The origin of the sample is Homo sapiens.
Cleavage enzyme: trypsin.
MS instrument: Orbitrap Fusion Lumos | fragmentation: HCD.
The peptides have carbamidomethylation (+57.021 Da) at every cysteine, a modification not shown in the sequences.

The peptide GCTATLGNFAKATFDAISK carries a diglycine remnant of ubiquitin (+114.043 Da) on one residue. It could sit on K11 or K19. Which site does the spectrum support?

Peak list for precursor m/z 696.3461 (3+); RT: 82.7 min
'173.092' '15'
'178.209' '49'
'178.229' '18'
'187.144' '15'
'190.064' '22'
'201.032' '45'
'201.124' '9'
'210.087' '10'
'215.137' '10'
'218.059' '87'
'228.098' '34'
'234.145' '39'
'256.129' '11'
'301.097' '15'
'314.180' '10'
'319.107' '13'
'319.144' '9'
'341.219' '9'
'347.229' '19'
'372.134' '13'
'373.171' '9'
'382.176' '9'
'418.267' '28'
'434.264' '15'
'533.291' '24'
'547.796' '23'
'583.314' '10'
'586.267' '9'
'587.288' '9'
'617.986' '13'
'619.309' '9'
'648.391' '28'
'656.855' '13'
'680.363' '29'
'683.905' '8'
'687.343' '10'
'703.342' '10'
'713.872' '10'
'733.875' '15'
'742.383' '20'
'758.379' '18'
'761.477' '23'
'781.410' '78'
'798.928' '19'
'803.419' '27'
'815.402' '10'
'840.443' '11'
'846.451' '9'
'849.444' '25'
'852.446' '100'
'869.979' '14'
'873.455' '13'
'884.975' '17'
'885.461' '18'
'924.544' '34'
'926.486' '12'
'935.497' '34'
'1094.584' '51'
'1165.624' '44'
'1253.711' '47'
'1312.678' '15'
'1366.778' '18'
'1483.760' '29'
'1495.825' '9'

y2 at 234.145, y7 at 781.410 and y8 at 852.446 can be matched with the modification on K11, but not with it on K19. site: K11 | peptide: GCTATLGNFAK(gg)ATFDAISK.

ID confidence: 99%
Fragment ions: 234.145 (y2), 347.229 (y3), 418.267 (y4), 533.291 (y5), 680.363 (y6), 781.410 (y7), 852.446 (y8), 1094.584 (y9), 547.796 (y9^2), 1165.624 (y10), 583.314 (y10^2), 1312.678 (y11), 656.855 (y11^2), 713.872 (y12^2), 1483.760 (y13), 742.383 (y13^2), 798.928 (y14^2), 849.444 (y15^2), 884.975 (y16^2), 935.497 (y17^2), 218.059 (b2), 319.107 (b3), 201.124 (y4-17^2), 733.875 (y13-17^2), 840.443 (y15-18^2), 926.486 (y17-18^2), 301.097 (b3-18), 372.134 (b4-18), 586.267 (b6-18), 190.064 (a2), 173.092 (TA internal), 187.144 (TL-28 internal), 215.137 (TL internal)